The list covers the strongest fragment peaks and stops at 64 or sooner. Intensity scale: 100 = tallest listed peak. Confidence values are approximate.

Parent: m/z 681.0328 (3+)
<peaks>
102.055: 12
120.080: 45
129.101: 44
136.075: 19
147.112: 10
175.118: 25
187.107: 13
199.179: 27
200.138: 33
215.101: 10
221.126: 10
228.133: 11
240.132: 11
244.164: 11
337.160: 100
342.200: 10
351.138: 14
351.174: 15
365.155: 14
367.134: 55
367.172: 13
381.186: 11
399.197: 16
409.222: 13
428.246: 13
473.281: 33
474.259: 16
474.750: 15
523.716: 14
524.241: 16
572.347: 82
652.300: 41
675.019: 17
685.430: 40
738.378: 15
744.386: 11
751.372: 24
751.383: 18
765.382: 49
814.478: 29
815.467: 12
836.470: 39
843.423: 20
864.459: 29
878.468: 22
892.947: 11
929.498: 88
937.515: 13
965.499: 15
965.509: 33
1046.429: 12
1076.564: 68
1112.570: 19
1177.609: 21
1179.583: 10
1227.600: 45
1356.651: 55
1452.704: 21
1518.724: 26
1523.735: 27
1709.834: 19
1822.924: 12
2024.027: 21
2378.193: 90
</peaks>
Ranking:
* NIKHSGNITFDEIVNIAR (0.99)
Calculated mass: 2040.0752 Da; Intensity explained: 49%; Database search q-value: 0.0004
Peak annotations: 102.055 Imm-E, 120.080 Imm-F, 175.118 y1+, 200.138 a2+, 228.133 b2+, 342.200 int EIV, 473.281 y4+, 474.259 b9-H2O++, 474.750 b9-NH3++, 572.347 y5+, 675.019 precursor-H2O+++, 685.430 y6+, 751.383 b7+, 814.478 y7+, 836.470 a8+, 843.423 y15++, 864.459 b8+, 929.498 y8+, 937.515 a9+, 965.509 b9+, 1076.564 y9+, 1112.570 b10+, 1177.609 y10+, 1227.600 b11+, 1356.651 b12+, 1452.704 b13-NH3+

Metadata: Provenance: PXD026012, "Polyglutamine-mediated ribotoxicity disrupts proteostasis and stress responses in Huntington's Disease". The study's record names Homo sapiens and Mus musculus. Sample details: method: HCD, Orbitrap MS/MS peak list (MaxQuant). Protease for the digest: trypsin. Fragment m/z values are singly charged equivalents where a charge could be assigned, and as recorded otherwise.